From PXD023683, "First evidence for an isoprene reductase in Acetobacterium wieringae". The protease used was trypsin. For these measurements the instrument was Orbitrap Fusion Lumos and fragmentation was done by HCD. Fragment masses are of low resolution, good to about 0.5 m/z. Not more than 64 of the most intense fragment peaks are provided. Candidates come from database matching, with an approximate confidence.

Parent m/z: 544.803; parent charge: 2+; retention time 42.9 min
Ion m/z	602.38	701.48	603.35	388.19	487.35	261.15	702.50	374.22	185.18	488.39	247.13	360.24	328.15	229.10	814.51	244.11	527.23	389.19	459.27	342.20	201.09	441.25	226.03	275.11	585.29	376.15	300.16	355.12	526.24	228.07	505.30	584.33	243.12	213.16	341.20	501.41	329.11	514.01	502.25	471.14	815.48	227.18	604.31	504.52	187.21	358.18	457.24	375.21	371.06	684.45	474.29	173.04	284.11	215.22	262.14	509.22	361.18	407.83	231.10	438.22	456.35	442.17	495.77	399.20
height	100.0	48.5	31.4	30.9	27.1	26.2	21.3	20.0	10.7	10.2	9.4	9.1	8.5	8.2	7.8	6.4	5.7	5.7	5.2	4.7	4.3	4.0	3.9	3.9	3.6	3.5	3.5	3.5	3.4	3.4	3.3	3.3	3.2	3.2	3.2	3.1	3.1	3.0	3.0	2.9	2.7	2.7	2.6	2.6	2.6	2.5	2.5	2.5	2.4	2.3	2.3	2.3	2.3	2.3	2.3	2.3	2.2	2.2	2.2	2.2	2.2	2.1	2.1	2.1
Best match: (-17.03)-QYLVDLLNK
Confidence: firm, 99%
Modified residues: cyclisation to pyroglutamate on the N-terminus
Intensity explained: 69%
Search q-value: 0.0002
Precursor neutral mass: 1087.591 Da
Order not fixed by the main ion series: Q1-Y2, N8-K9
Ion assignments: {"243.12": "y2-H2O", "247.13": "a2", "261.15": "y2", "275.11": "b2", "360.24": "a3", "374.22": "y3", "375.21": "y3 iso1", "388.19": "b3", "389.19": "b3 iso1", "487.35": "y4", "488.39": "y4 iso1", "602.38": "y5", "603.35": "y5 iso1", "684.45": "y6-NH3", "701.48": "y6", "702.50": "y6 iso1", "814.51": "y7", "815.48": "y7 iso1"}